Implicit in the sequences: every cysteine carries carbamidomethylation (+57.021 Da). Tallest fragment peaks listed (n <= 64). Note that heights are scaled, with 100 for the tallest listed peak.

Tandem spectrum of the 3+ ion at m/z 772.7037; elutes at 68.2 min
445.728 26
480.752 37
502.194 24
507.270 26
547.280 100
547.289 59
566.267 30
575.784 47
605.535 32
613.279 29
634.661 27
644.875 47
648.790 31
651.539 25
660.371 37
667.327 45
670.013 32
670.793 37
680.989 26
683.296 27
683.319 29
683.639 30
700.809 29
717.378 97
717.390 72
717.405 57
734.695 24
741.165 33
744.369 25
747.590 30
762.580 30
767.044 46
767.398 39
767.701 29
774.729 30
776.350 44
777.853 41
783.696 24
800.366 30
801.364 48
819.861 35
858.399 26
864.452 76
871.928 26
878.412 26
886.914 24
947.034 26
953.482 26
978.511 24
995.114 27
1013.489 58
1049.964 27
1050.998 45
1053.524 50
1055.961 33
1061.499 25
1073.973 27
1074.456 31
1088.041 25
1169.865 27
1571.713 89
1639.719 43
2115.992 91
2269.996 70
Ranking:
- SLSINYHGFFDGNFGIAEATR | strong
Elemental formula: C105H150N28O32
Calculated mass: 2315.0971 Da
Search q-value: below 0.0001
Order taken from the database: S1-L2, S3-F10, D11-G12, A17-R21
Fragment assignments: y9-H2O++ (480.752); y5 (547.280); y11++ (575.784); y6 (660.371); y7 (717.390); parent-NH3+++ (767.044); b14++ (800.366); b15-H2O++ (819.861); y8 (864.452); y9 (978.511); y19-NH3++ (1049.964); b15-NH3 (1639.719); y19 (2115.992)

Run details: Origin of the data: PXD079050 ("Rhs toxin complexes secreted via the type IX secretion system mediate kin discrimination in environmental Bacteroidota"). Organism(s): Chryseobacterium nematophagum. Sample conditions: material: culture supernatant (secreted proteins); genotype: wild type; time: overnight culture; extract: TCA precipitation. The protease here was trypsin. Spectra from timsTOF HT.